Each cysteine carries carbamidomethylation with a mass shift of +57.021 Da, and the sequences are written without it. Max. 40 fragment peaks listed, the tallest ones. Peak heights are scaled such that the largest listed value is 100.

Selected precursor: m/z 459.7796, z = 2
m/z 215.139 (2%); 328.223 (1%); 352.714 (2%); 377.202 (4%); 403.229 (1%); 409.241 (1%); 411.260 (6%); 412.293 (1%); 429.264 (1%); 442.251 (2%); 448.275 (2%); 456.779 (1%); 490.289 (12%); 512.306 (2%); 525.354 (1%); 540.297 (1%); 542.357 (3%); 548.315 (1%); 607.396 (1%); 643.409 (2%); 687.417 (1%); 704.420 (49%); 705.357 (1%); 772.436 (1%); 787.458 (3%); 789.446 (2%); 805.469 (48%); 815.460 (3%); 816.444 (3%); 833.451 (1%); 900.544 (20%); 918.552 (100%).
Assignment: LTK(hib)LTEK
Match confidence: strong, 90%
Other contenders: none
Elemental formula: C41H75N9O14
Theoretical neutral mass: 917.5433 Da
Error: +1.4 ppm
Explained intensity: 82%
Measured neutral mass: 917.545 Da
Fragment annotation: 918.552 [precursor], 704.420 [y5], 805.469 [y6], 490.289 [y4], 411.260 [b3-H2O], 377.202 [y3], 787.458 [y6-H2O], 542.357 [b4], 643.409 [b5], 352.714 [y5^2], 215.139 [b2], 328.223 [internal-K(hib)L]

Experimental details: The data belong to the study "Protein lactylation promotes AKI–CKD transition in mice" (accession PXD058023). Sample: Mus musculus. The sample: material: kidney. Cleavage enzyme: trypsin. Instrument of acquisition: timsTOF Pro. These are deconvoluted peaks, so an ion of higher charge, the precursor included, can appear at its 1+ m/z.